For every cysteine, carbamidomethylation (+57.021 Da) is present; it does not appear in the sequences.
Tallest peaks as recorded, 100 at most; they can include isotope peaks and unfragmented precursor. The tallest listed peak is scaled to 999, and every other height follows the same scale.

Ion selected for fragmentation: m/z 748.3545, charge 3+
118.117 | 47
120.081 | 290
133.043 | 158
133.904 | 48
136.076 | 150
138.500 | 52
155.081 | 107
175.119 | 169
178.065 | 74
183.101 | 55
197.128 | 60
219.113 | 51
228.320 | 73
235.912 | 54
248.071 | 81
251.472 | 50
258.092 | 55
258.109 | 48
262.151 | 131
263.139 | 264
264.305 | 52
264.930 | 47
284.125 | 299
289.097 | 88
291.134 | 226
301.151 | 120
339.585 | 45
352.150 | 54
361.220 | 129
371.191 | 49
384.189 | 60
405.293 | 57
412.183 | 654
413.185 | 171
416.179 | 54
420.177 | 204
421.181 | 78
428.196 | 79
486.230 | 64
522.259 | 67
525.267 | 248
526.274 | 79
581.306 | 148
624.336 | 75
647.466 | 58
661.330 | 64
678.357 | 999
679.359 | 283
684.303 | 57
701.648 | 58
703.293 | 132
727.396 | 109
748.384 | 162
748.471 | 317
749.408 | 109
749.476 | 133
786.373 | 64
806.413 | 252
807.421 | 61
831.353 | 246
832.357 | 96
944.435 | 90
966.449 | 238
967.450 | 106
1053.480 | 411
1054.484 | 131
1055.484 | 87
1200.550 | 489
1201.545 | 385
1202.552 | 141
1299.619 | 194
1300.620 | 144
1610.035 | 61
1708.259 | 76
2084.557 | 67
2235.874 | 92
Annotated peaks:
| m/z | ion |
|---|---|
| 120.081 | imm(F) |
| 133.043 | imm(C(cam)) |
| 136.076 | imm(Y) |
| 155.081 | int(PG) |
| 175.119 | y1 |
| 248.071 | int(SC) |
| 258.109 | int(EQ) |
| 262.151 | y2 |
| 263.139 | a2 |
| 284.125 | int(EPG) |
| 289.097 | int(CQ) |
| 291.134 | b2 |
| 361.220 | y3 |
| 371.191 | int(EQI) |
| 412.183 | int(PGEQ) |
| 413.185 | int(PGEQ) M+1 |
| 420.177 | b3 |
| 421.181 | b3 M+1 |
| 525.267 | int(PGEQI) |
| 526.274 | int(PGEQI) M+1 |
| 581.306 | y5 |
| 624.336 | int(PGEQIV) |
| 661.330 | y6-NH3 |
| 678.357 | y6 |
| 679.359 | y6 M+1 |
| 703.293 | b6 |
| 806.413 | y7 |
| 807.421 | y7 M+1 |
| 831.353 | b7 |
| 832.357 | b7 M+1 |
| 944.435 | b8 |
| 966.449 | y8 |
| 967.450 | y8 M+1 |
| 1053.480 | y9 |
| 1054.484 | y9 M+1 |
| 1055.484 | y9 M+2 |
| 1200.550 | y10 |
| 1201.545 | y10 M+1 |
| 1202.552 | y10 M+2 |
| 1299.619 | y11 |
| 1300.620 | y11 M+1 |
Peptide call: (+26)-TYEPGEQIVFSCQPGYVSR
Confidence: favoured
Precursor neutral mass: 2242.042 Da

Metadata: The proteins were cleaved with trypsin. Measurements were performed with Q Exactive as the instrument.